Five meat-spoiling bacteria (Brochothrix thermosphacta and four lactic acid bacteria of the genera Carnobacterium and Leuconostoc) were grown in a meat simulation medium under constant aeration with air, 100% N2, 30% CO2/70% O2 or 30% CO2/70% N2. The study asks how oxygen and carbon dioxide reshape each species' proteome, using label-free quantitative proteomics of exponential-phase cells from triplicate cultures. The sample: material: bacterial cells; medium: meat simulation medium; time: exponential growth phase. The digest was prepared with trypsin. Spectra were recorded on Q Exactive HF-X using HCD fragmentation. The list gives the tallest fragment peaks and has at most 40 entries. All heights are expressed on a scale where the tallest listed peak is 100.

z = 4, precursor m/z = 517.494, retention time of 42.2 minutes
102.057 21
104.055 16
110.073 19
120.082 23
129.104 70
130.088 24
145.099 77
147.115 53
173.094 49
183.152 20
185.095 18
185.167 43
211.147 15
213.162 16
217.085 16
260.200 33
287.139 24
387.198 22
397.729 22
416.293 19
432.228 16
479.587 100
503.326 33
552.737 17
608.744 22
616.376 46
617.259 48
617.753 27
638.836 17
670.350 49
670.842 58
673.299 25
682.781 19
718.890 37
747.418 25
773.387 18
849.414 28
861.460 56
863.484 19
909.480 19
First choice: TREGNDMYHEMAESGVLK
Reliability: 0.99
Close rivals: none
Matched intensity: 33%
Labelled peaks: 102.057 [imm E], 104.055 [imm M], 110.073 [imm H], 129.104 [y1-H2O], 130.088 [y1-NH3], 147.115 [y1], 260.200 [y2], 416.293 [y4], 503.326 [y5], 552.737 [b9 2+], 608.744 [b10-NH3 2+], 617.259 [b10 2+], 673.299 [b6], 682.781 [b11 2+]
Likely also present: TANMGIDALK, charge 2, m/z 517.28; its peaks: 173.094 [b2], 287.139 [b3], 616.376 [y6], 747.418 [y7], 861.460 [y8]